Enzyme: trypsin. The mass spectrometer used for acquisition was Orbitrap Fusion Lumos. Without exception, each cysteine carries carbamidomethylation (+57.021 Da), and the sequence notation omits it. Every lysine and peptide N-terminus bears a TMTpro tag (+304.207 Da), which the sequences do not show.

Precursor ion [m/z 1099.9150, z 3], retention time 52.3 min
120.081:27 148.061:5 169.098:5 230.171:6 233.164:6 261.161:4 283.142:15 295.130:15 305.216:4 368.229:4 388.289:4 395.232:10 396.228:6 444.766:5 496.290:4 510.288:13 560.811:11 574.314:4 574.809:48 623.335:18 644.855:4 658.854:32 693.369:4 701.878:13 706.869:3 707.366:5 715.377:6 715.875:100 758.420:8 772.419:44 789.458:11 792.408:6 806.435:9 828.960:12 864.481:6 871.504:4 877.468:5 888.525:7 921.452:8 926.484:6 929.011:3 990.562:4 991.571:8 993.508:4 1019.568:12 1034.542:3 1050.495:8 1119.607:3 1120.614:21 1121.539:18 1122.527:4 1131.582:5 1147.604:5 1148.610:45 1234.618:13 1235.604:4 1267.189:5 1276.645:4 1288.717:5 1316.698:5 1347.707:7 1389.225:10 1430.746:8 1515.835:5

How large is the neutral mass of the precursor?
Using (m/z − 1.00728) × 3, the mass is 3296.723 Da.

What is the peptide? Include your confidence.
  RAAGEVMEPANLLAEEKDEDLLFE	99%

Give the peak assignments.
  148.061 y1
  295.130 y2
  789.458 b5
  395.232 b5++
  888.525 b6
  444.766 b6++
  1019.568 b7
  510.288 b7++
  1148.610 b8
  574.809 b8++
  623.335 b9++
  1316.698 b10
  658.854 b10++
  1430.746 b11
  715.875 b11++
  772.419 b12++
  828.960 b13++
  864.481 b14++
  1267.189 b18++
  1389.225 b20++
  871.504 b6-NH3
  1131.582 b8-NH3
  706.869 b11-H2O++
  707.366 b11-NH3++
  991.571 a7
  1120.614 a8
  169.098 PA internal
  233.164 LF-CO internal
  261.161 LF internal
  283.142 PAN internal
  396.228 PANL internal
  792.408 KDED internal
  120.081 immonium F
  305.216 tag ion

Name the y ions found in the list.
y1 and y2.

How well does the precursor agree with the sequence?
Using the theoretical m/z of 1099.9105, one obtains an error of +4.1 ppm.